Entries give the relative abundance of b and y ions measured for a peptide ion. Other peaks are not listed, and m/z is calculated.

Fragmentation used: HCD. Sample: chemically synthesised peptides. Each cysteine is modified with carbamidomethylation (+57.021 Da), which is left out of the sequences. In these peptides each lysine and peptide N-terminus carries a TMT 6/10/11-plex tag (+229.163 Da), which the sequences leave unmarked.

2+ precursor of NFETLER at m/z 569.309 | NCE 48
<pre>
• [175.119,999] [y1]
• [304.162,80] [y2]
• [344.213,529] [b1]
• [417.246,60] [y3]
• [491.282,350] [b2]
• [518.293,130] [y4]
• [620.324,430] [b3]
• [647.336,20] [y5]
• [721.372,160] [b4]
• [794.404,30] [y6]
• [834.456,10] [b5]
</pre>

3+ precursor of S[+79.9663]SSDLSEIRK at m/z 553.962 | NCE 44
<pre>
• [266.692,60] [y2(2+)]
• [323.234,969] [y3(2+)]
• [376.276,939] [y1]
• [387.755,40] [y4(2+)]
• [397.169,100] [b1]
• [431.271,80] [y5(2+)]
• [487.813,999] [y6(2+)]
• [545.327,40] [y7(2+)]
• [588.843,90] [y8(2+)]
• [632.359,80] [y9(2+)]
• [645.461,40] [y3]
• [686.260,250] [b4]
• [799.344,40] [b5]
• [861.536,40] [y5]
</pre>

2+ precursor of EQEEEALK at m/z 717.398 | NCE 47
<pre>
• [359.213,999] [b1]
• [376.276,739] [y1]
• [487.271,500] [b2]
• [489.360,290] [y2]
• [560.397,260] [y3]
• [616.314,500] [b3]
• [689.440,100] [y4]
• [745.357,500] [b4]
• [818.482,80] [y5]
• [874.399,599] [b5]
• [945.436,250] [b6]
• [947.525,40] [y6]
• [1058.520,50] [b7]
• [1075.583,30] [y7]
</pre>

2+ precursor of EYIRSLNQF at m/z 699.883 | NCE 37
<pre>
• [166.086,206] [y1]
• [294.145,95] [y2]
• [359.213,714] [b1]
• [396.234,412] [b4(2+)]
• [408.188,63] [y3]
• [439.750,174] [b5(2+)]
• [496.292,95] [b6(2+)]
• [522.276,999] [b2]
• [553.314,476] [b7(2+)]
• [617.343,666] [b8(2+)]
• [635.360,856] [b3]
• [764.405,206] [y6]
• [791.461,95] [b4]
• [877.489,301] [y7]
• [878.493,190] [b5]
• [991.577,127] [b6]
• [1040.552,888] [y8]
• [1105.620,238] [b7]
</pre>

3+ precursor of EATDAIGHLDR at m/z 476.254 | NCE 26
<pre>
• [175.119,160] [y1]
• [270.648,290] [y4(2+)]
• [290.146,70] [y2]
• [299.159,390] [y5(2+)]
• [355.701,140] [y6(2+)]
• [391.219,190] [y7(2+)]
• [403.230,240] [y3]
• [430.250,60] [b2]
• [448.733,20] [y8(2+)]
• [512.767,70] [b8(2+)]
• [531.298,50] [b3]
• [540.289,230] [y4]
• [569.309,20] [b9(2+)]
• [597.310,999] [y5]
• [626.822,80] [b10(2+)]
• [646.325,699] [b4]
• [710.394,110] [y6]
• [717.362,869] [b5]
• [781.432,30] [y7]
• [830.446,120] [b6]
• [887.467,140] [b7]
• [896.458,10] [y8]
</pre>

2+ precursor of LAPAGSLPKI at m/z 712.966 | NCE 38
<pre>
• [343.254,869] [b1]
• [414.291,949] [b2]
• [489.360,30] [y2]
• [506.324,30] [y8(2+)]
• [511.344,40] [b3]
• [541.842,20] [y9(2+)]
• [582.381,70] [b4]
• [586.413,999] [y3]
• [639.403,50] [b5]
• [647.418,110] [b9(2+)]
• [699.497,100] [y4]
• [726.435,180] [b6]
• [786.529,50] [y5]
• [839.519,170] [b7]
• [843.550,110] [y6]
• [914.587,50] [y7]
• [1011.640,410] [y8]
• [1082.677,160] [y9]
</pre>

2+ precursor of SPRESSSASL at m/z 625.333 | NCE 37
<pre>
• [132.102,410] [y1]
• [219.134,989] [y2]
• [317.202,420] [b1]
• [393.719,100] [b5(2+)]
• [437.235,130] [b6(2+)]
• [480.751,400] [b7(2+)]
• [516.270,609] [b8(2+)]
• [559.786,999] [b9(2+)]
• [933.464,500] [y9]
• [960.495,150] [b7]
• [1031.532,160] [b8]
</pre>